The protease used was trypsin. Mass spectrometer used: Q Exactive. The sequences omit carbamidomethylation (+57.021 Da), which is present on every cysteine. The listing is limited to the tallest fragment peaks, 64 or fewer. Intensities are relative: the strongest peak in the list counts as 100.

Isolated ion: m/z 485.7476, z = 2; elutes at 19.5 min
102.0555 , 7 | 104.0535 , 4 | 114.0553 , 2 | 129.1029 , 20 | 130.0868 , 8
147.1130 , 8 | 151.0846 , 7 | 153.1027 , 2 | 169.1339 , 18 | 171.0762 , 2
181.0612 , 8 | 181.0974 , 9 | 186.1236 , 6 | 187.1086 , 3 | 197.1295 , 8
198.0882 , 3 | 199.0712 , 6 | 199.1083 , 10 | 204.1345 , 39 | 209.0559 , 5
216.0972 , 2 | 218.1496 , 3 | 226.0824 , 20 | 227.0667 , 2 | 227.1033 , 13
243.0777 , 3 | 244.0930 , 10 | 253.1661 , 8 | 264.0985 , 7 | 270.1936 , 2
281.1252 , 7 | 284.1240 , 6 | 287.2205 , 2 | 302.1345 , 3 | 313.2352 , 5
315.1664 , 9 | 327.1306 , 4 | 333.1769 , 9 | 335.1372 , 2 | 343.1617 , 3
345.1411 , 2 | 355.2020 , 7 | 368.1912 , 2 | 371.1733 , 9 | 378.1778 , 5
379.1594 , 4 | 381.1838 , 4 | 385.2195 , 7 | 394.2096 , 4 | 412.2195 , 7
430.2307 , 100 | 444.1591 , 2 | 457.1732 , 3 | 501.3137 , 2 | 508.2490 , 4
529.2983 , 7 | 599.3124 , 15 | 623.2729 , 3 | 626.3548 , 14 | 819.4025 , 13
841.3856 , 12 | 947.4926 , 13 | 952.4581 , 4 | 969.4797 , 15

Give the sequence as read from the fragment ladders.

For precursor m/z 485.7476 and charge 2+: neutral mass 969.481 Da.

The y series goes from the C-terminus, and its starting value is water plus a proton (19.018):
y1 147.1130: +128.0952 = K
y2 204.1345: +57.0215 = G
y3 333.1769: +129.0424 = E
y4 430.2307: +97.0538 = P
y5 529.2983: +99.0676 = V
y6 626.3548: +97.0565 = P
From: last y ion; to: whole peptide (MH+); difference: 344.13 = an unassigned stretch

b ions in order from the N-terminus, measured from a proton (1.007):
b2 244.0930: +243.0857 = possibly D + Q, or E + N, or G + W (order not shown)
b3 345.1411: +101.0481 = T

Combined: [gap 243.0857]TPVPEGK. These steps give only the mass of each gap.

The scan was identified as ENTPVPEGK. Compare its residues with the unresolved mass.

- EN: calculated 243.086, observed 243.0857
Its calculated mass is 969.477 Da, and the precursor gives 969.481.

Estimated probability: 99%
Ions assigned: a(1)+ 102.0555, y(1)-H2O+ 129.1029, y(1)-NH3+ 130.0868, y(1)+ 147.1130, internal PV-CO 169.1339, internal TP-H2O 181.0974, y(2)-H2O+ 186.1236, y(2)-NH3+ 187.1086, internal PV 197.1295, internal TP 199.1083, y(2)+ 204.1345, a(2)+ 216.0972, b(2)-H2O+ 226.0824, b(2)-NH3+ 227.0667, internal PE 227.1033, b(2)+ 244.0930, internal PEG 284.1240, y(3)-H2O+ 315.1664, b(3)-H2O+ 327.1306, y(3)+ 333.1769, b(3)+ 345.1411, y(7)-H2O++ 355.2020, y(4)-H2O+ 412.2195, y(4)+ 430.2307, y(5)+ 529.2983, y(6)+ 626.3548